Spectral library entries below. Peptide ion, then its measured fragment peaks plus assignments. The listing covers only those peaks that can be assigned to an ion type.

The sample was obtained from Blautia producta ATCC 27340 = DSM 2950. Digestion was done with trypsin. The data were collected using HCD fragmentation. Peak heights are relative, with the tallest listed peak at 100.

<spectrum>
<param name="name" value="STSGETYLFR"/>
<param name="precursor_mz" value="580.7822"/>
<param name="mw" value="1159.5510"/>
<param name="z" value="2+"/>
<mz_array>972.471 954.461 885.440 828.422 810.404 699.379 598.331 435.269 322.185 274.102 258.107 256.093 189.086 187.070 175.118 171.075 161.091 159.075 145.060 136.075 120.080 102.055</mz_array>
<intensity_array>100 6 50 16 5 56 28 14 16 6 11 6 22 6 18 18 27 6 8 37 8 14</intensity_array>
<annotation>"y8" "y8-H2O" "y7" "y6" "y6-H2O" "y5" "y4" "y3" "y2" "internal-SGE" "b3-H2O" "internal-SGE-H2O" "b2" "internal-GE" "y1" "b2-H2O" "a2" "internal-GE-CO" "internal-SG" "imm(Y)" "imm(F)" "imm(E)"</annotation>
</spectrum>
Confidence: 0.99

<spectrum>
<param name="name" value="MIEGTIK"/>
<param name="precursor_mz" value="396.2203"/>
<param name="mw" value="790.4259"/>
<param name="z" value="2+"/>
<mz_array>660.388 547.305 529.294 418.263 401.200 322.184 288.117 270.107 260.195 245.130 217.135 147.112 130.086 129.102 104.052 102.055</mz_array>
<intensity_array>52 73 22 23 9 8 13 8 25 8 100 59 53 76 45 22</intensity_array>
<annotation>"y6" "y5" "y5-H2O" "y4" "internal-IEGT" "y6-NH3^2" "internal-EGT" "internal-EGT-H2O" "y2" "b2" "a2" "y1" "y1-NH3" "y1-H2O" "imm(M)" "imm(E)"</annotation>
</spectrum>
Confidence: 0.95

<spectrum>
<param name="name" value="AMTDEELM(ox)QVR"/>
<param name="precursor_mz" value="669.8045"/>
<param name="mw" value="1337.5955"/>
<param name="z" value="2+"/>
<mz_array>1136.526 1035.475 920.445 856.453 791.405 727.407 662.365 598.366 549.280 402.243 203.084 175.118 175.089 102.055</mz_array>
<intensity_array>82 66 54 49 50 38 58 45 36 28 60 51 100 49</intensity_array>
<annotation>"y9" "y8" "y7" "y7-CH4SO" "y6" "y6-CH4SO" "y5" "y5-CH4SO" "y4" "y3" "b2" "y1" "a2" "imm(E)"</annotation>
</spectrum>
Confidence: 0.99

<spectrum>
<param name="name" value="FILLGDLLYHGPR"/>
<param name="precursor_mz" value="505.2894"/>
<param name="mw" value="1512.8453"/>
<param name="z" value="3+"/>
<mz_array>1027.521 742.393 629.310 466.246 399.223 329.188 261.158 233.163 175.118 136.075 120.080</mz_array>
<intensity_array>36 22 50 37 16 37 19 98 16 33 100</intensity_array>
<annotation>"y9" "y6" "y5" "y4" "internal-LLGD" "y3" "b2" "a2" "y1" "imm(Y)" "imm(F)"</annotation>
</spectrum>
Confidence: 0.99